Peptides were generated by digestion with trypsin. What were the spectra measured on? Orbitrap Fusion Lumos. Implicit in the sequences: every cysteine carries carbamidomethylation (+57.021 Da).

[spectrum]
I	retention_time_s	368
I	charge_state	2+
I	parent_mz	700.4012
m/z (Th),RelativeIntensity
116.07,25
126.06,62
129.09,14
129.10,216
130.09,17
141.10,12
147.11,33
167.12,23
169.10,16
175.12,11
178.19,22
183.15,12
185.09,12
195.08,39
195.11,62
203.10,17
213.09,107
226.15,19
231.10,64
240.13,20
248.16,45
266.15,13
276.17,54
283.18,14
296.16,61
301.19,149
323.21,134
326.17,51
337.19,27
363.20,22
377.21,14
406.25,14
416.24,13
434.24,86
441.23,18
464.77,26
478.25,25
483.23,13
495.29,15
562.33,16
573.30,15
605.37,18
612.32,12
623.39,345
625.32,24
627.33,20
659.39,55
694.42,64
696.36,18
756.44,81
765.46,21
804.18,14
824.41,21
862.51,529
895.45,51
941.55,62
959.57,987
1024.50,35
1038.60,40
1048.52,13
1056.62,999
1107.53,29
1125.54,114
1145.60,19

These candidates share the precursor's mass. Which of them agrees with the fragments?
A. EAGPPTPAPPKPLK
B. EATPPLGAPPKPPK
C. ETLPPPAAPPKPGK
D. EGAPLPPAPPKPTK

Select C (ETLPPPAAPPKPGK).

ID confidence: confident, 99%
Matched peaks: y1-H2O 129.10 | y1-NH3 130.09 | PA-CO internal 141.10 | y1 147.11 | PP-CO internal 167.12 | PA internal 169.10 | PP internal 195.11 | a2 203.10 | b2-H2O 213.09 | PK internal 226.15 | b2 231.10 | PAA internal 240.13 | PPA internal 266.15 | y3-H2O 283.18 | y3 301.19 | PPK internal 323.21 | b3-H2O 326.17 | PPAA internal 337.19 | PPPA internal 363.20 | PPPAA internal 434.24 | b4 441.23 | PAAPPK internal 562.33 | y6 623.39 | y7 694.42 | y8 765.46 | y9 862.51 | y10 959.57 | y11 1056.62